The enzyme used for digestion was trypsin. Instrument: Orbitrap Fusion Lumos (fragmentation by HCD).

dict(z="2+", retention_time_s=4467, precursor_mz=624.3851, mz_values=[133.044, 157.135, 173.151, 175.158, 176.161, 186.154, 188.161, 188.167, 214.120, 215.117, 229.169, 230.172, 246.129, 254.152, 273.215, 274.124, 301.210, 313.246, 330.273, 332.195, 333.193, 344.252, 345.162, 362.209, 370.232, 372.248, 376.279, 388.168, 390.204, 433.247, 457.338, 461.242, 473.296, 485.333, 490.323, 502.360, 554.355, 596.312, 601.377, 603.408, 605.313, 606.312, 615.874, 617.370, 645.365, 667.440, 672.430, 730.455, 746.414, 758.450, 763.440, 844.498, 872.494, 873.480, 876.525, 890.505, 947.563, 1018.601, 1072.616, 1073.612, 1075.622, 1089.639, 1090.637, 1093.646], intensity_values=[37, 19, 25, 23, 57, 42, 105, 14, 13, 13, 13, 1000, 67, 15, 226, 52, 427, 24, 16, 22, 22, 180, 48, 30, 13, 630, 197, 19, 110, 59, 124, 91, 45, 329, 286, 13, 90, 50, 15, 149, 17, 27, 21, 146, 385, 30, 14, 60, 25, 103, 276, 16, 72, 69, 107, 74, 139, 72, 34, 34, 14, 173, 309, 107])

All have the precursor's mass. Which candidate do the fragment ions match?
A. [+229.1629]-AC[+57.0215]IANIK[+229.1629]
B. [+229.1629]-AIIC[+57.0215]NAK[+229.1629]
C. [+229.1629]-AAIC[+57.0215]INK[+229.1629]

Option: C; peptide: [+229.1629]-AAIC[+57.0215]INK[+229.1629]. Compare the matched b and y ions: 7 for A, 4 for B and 12 for C.

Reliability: high, 99%
Assigned peaks: 133.044 -> immonium C(cam); 230.172 -> intact tag; 246.129 -> internal IC[+57.0215]-28; 273.215 -> a1; 274.124 -> internal IC[+57.0215]; 301.210 -> b1; 344.252 -> a2; 345.162 -> internal AIC[+57.0215]; 372.248 -> b2; 376.279 -> y1; 388.168 -> internal C[+57.0215]IN; 457.338 -> a3; 473.296 -> y2-17; 485.333 -> b3; 490.323 -> y2; 603.408 -> y3; 615.874 -> parent-17(2+); 617.370 -> a4; 645.365 -> b4; 730.455 -> a5; 746.414 -> y4-17; 758.450 -> b5; 763.440 -> y4; 844.498 -> a6; 872.494 -> b6; 876.525 -> y5; 947.563 -> y6